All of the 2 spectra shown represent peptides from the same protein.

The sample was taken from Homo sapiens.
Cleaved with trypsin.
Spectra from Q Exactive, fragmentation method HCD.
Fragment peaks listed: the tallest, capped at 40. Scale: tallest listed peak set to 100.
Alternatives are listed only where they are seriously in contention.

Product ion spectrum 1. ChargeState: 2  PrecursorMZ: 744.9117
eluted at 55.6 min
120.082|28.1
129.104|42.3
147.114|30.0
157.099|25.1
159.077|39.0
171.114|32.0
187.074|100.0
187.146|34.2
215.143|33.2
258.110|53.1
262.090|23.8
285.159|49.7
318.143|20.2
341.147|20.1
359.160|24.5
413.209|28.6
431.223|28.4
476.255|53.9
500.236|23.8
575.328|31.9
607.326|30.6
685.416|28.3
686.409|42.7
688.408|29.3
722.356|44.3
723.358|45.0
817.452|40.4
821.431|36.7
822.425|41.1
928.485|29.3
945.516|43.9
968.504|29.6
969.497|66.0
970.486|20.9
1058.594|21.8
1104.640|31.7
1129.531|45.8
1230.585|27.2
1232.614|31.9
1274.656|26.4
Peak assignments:
147.114	y1
476.255	y4
575.328	y5
688.408	y6
817.452	y7
945.516	y8
1058.594	y9
1274.656	y11
215.143	b2
431.223	b4
129.104	y1-18
928.485	y8-17
413.209	b4-18
187.146	a2
Possible sequences:
* ITDTLQELVNQSK (prob. 99%)

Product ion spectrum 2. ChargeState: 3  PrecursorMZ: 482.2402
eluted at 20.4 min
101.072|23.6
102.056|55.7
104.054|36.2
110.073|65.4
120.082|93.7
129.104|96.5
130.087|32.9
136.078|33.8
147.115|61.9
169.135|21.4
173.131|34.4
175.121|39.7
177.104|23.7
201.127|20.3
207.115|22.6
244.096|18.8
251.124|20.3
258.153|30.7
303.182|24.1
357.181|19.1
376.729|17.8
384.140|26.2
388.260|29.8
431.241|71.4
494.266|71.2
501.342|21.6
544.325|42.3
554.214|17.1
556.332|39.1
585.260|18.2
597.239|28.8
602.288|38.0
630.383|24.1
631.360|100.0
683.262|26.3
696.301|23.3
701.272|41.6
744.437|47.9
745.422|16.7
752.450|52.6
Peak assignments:
175.121	y1
303.182	y2
431.241	y3
544.325	y4
631.360	y5
744.437	y6
384.140	b3
701.272	b6
554.214	b5-18
683.262	b6-18
101.072	immonium Q
102.056	immonium E
104.054	immonium M
110.073	immonium H
Possible sequences:
* DMHSTEISLQQR (prob. 99%)

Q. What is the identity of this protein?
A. Nuclear pore complex protein Nup155 (NUP155, O75694).

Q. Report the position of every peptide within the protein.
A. ITDTLQELVNQSK (975-987), DMHSTEISLQQR (1103-1114).

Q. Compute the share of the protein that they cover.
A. Sequence coverage is 2% (25 of 1391 residues).